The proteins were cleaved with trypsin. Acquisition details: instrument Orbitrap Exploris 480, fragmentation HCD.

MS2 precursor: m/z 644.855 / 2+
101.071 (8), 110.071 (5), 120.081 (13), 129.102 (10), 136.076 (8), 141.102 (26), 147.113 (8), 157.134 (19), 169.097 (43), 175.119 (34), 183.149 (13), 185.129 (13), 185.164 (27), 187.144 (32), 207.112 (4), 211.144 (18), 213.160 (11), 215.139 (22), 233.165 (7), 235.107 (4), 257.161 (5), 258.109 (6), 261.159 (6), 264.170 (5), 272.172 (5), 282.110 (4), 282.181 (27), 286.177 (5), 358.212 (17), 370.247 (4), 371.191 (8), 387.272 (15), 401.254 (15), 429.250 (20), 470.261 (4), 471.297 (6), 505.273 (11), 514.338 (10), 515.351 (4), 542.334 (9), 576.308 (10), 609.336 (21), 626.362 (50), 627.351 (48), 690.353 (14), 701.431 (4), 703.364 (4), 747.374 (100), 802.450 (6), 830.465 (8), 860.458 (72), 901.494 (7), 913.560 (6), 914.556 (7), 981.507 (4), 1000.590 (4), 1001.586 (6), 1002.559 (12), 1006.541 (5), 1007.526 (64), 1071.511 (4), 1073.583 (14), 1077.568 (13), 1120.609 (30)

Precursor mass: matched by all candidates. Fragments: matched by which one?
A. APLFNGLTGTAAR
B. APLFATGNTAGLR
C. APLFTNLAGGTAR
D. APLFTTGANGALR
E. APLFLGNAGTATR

Candidate E, APLFLGNAGTATR.

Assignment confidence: 99%
Peak identities: 120.081 [imm. F] | 141.102 [a2] | 169.097 [b2] | 175.119 [y1] | 183.149 [internal-PL-CO] | 211.144 [internal-PL] | 233.165 [internal-LF-CO] | 261.159 [internal-LF] | 264.170 [b3-H2O] | 282.181 [b3] | 358.212 [internal-PLF] | 401.254 [a4] | 429.250 [b4] | 471.297 [internal-PLFL] | 505.273 [y5] | 514.338 [a5] | 542.334 [b5] | 576.308 [y6] | 609.336 [y12++] | 690.353 [y7] | 747.374 [y8] | 860.458 [y9] | 1007.526 [y10] | 1120.609 [y11]
Likely co-fragmented peptide: TLATAEADAAIIK (2+, m/z 644.36): 147.113 [y1] | 215.139 [b2] | 286.177 [b3] | 830.465 [y8] | 901.494 [y9] | 1073.583 [y11]